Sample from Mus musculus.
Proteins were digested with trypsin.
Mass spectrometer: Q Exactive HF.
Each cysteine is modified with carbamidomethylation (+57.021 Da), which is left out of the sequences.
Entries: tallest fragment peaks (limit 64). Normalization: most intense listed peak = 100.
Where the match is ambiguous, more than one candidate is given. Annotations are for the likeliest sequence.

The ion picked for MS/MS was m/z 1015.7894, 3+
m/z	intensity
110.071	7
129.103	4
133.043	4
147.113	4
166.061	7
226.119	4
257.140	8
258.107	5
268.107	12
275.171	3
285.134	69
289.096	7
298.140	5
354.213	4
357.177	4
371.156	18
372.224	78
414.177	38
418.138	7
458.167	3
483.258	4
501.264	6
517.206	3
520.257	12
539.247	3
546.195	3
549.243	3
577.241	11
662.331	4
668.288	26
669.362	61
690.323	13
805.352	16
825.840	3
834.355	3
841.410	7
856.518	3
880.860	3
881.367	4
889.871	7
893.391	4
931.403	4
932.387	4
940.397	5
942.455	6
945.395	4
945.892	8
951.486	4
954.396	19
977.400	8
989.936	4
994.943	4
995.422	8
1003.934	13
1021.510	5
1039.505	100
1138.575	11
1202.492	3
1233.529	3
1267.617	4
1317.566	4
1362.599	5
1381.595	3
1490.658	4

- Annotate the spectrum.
  147.113 [y1 +K], 275.171 [y3 +GA], 372.224 [y4 +P], 501.264 [y5 +E], 669.362 [y7 +PA], 841.410 [y9 +GD], 942.455 [y10 +T], 1039.505 [y11 +P], 520.257 [y11 2+], 1138.575 [y12 +V], 1267.617 [y13 +E], 285.134 [b2 +FH], 414.177 [b3 +E], 577.241 [b4 +Y], 690.323 [b5 +L], 805.352 [b6 +D], 977.400 [b8 +GD], 1362.599 [b11 +KQE], 1490.658 [b13 +GA], 825.840 [b14 2+ +C], 889.871 [b15 2+ +Q], 954.396 [b16 2+ +E], 1003.934 [b17 2+ +V], 129.103 [y1-H2O], 354.213 [y4-H2O], 483.258 [y5-H2O], 880.860 [b15-H2O 2+], 881.367 [b15-NH3 2+], 945.395 [b16-H2O 2+], 945.892 [b16-NH3 2+], 995.422 [b17-NH3 2+], 257.140 [a2], 549.243 [a4], 662.331 [a5], 226.119 [PGA internal], 258.107 [QE internal], 289.096 [CQ internal], 298.140 [PAE internal], 357.177 [QEV internal], 371.156 [PTGD internal], 418.138 [CQE internal], 517.206 [CQEV internal], 539.247 [PTGDPA internal], 110.071 [immonium H], 133.043 [immonium C(cam)]

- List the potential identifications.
  FHEYLDGDKQEGACQEVPTGDPAEPGAK (very strong, 99%)

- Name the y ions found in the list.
  y1, y3, y4, y5, y7, y9, y10, y11, y12 and y13.

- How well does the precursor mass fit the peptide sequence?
  The computed m/z is 1015.7892; the error is therefore +0.2 ppm.

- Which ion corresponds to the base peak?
  The ion observed at m/z 1039.505 is y11. It represents the last 11 residues (PTGDPAEPGAK), charge 1+.